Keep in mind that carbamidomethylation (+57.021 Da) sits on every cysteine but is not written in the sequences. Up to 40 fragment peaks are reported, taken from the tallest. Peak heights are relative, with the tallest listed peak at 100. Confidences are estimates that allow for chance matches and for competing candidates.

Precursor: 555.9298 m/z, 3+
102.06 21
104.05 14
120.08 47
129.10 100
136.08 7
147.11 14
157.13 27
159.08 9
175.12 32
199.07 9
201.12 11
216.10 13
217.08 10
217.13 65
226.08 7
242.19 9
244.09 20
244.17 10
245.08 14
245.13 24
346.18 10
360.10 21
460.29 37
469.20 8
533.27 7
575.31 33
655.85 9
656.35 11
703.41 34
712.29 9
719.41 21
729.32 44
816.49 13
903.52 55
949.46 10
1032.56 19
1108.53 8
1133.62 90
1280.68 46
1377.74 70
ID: IDEDMLDDPEKFAK (confidence 0.60)
Precursor neutral mass: 1664.768 Da
Annotated peaks: y1 at 147.11 | y6 at 719.41 | y8 at 949.46 | y1-H2O at 129.10 | a2 at 201.12 | E immonium at 102.06 | M immonium at 104.05 | F immonium at 120.08
Probable second peptide in the scan: NENKNELPFTESLKDTIAR, charge 4, m/z 555.54; its peaks: y1 at 175.12 | b2 at 244.09 | y5 at 575.31 | y6 at 703.41 | b6 at 729.32 | y7 at 816.49 | y8 at 903.52 | y9 at 1032.56 | y10 at 1133.62 | y11 at 1280.68 | y12 at 1377.74

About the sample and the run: Experimental condition: material: cell pellet. Protease: trypsin. MS/MS acquired on Q Exactive.